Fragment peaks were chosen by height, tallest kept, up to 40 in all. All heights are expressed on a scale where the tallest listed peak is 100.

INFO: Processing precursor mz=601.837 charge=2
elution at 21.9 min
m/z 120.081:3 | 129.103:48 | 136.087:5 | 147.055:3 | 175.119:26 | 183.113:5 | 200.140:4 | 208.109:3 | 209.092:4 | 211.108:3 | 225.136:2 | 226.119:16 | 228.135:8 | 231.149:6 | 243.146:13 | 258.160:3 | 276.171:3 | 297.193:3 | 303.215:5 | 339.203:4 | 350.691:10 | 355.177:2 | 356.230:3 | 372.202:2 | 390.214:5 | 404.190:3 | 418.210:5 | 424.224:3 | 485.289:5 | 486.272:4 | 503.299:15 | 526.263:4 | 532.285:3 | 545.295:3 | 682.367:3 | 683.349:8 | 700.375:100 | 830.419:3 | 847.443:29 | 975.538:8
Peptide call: INKFPAKNDR
Est. probability: 0.99
Calculated mass: 1201.6568 Da
Matched intensity: 71%
Protein match: Lipoprotein (TDE_0186, Q73RA5)
Location: 395-404
Protein's organism: Treponema denticola
Precursor neutral mass: 1201.659 Da
Order taken from the database: P5-A6, N8-D9
Peak assignments:
| m/z | ion |
|---|---|
| 120.081 | F immonium |
| 175.119 | y1 |
| 200.140 | a2 |
| 211.108 | b2-17 |
| 228.135 | b2 |
| 243.146 | int(NK) |
| 276.171 | int(KF) |
| 297.193 | int(PAK) |
| 339.203 | b3-17 |
| 350.691 | y6^2+ |
| 356.230 | b3 |
| 390.214 | int(NKF) |
| 404.190 | y3 |
| 424.224 | y7^2+ |
| 485.289 | b4-18 |
| 486.272 | b4-17 |
| 503.299 | b4 |
| 526.263 | int(PAKND) |
| 532.285 | y4 |
| 545.295 | y9^2+ |
| 682.367 | y6-18 |
| 683.349 | y6-17 |
| 700.375 | y6 |
| 830.419 | y7-17 |
| 847.443 | y7 |
| 975.538 | y8 |

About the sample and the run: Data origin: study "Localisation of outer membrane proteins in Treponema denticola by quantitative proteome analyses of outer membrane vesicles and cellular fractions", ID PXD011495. In terms of species, the sample is from Treponema denticola ATCC 35405. Conditions of this sample: strain: ATCC 35405. The digestion used trypsin. The spectra were recorded on Q Exactive.